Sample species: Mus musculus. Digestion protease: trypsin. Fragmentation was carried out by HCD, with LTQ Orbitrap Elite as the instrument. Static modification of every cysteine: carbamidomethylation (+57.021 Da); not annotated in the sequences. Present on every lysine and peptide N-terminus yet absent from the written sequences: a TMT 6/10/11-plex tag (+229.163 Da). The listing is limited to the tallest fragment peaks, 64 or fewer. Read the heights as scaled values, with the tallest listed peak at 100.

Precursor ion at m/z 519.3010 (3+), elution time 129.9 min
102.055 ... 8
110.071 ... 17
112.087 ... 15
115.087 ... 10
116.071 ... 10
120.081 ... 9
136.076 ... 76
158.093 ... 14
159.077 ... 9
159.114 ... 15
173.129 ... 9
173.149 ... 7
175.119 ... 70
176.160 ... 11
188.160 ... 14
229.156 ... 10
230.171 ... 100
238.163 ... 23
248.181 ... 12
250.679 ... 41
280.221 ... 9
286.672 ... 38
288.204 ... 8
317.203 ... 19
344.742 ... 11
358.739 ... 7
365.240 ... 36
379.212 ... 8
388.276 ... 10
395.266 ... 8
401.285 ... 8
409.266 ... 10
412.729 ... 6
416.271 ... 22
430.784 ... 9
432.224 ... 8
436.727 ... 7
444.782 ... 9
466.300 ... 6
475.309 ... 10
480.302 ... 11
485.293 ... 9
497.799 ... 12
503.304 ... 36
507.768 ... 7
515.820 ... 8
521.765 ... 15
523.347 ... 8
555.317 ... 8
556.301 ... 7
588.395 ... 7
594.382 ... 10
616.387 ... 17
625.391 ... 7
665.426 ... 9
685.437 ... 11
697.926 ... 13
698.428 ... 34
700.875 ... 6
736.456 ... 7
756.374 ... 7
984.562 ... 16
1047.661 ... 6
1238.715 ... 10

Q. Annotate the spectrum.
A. immonium R-17 (112.087), y1-17 (158.093), y1 (175.119), b2(2+) (229.156), whole tag (230.171), b3(2+) (286.672), y2 (288.204), b5(2+) (379.212), y3 (401.285), b8(2+) (521.765), y6 (685.437), y9 (984.562)

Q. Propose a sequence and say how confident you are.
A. ARN(deam)ANNGNLLLR (confidence 0.99)